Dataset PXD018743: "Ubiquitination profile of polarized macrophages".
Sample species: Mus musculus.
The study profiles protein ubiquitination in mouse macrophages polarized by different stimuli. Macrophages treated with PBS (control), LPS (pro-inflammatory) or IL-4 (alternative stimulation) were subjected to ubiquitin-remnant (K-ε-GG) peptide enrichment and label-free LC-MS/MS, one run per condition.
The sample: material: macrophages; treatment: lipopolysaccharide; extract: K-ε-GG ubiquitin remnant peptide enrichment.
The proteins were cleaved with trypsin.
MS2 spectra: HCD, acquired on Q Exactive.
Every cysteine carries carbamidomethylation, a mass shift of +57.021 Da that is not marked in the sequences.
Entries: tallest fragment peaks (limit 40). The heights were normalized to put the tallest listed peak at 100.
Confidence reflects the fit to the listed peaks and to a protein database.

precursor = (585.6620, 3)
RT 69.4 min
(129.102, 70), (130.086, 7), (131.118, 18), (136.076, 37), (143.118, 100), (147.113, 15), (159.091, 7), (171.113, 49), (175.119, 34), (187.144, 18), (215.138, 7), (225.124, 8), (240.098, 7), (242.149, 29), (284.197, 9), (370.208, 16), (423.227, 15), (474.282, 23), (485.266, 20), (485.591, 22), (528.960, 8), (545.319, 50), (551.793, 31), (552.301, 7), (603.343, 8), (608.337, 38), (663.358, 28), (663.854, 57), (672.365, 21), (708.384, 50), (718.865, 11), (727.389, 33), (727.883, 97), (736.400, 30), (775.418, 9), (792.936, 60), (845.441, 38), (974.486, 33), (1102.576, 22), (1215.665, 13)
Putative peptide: GLLQQIKEHYALWR (99%)
PTMs: none | Formula: C82H127N23O20 | Theoretical neutral mass: 1753.9628 Da | Precursor error: +0.8 ppm | Share of listed intensity explained: 80% | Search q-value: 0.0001 | Protein match: Alpha-1,3-mannosyl-glycoprotein 2-beta-N-acetylglucosaminyltransferase (Mgat1, P27808) | Position in protein: 70-83 | Protein's organism: Mus musculus | Neutral mass: 1753.964 Da | Residues the ladder does not order: G1-L2, L12-W13
What each peak is:
m/z 136.076: Imm-Y
m/z 143.118: a2
m/z 159.091: Imm-W
m/z 171.113: b2
m/z 175.119: y1
m/z 242.149: int. LQ
m/z 284.197: b3
m/z 370.208: int. LQQ
m/z 423.227: y6^2
m/z 474.282: y3
m/z 528.960: y12^3
m/z 545.319: y4
m/z 551.793: y8^2
m/z 608.337: y9^2
m/z 663.358: y10-18^2
m/z 663.854: y10-17^2
m/z 672.365: y10^2
m/z 708.384: y5
m/z 727.389: y11-18^2
m/z 727.883: y11-17^2
m/z 736.400: y11^2
m/z 792.936: y12^2
m/z 845.441: y6
m/z 974.486: y7
m/z 1102.576: y8
m/z 1215.665: y9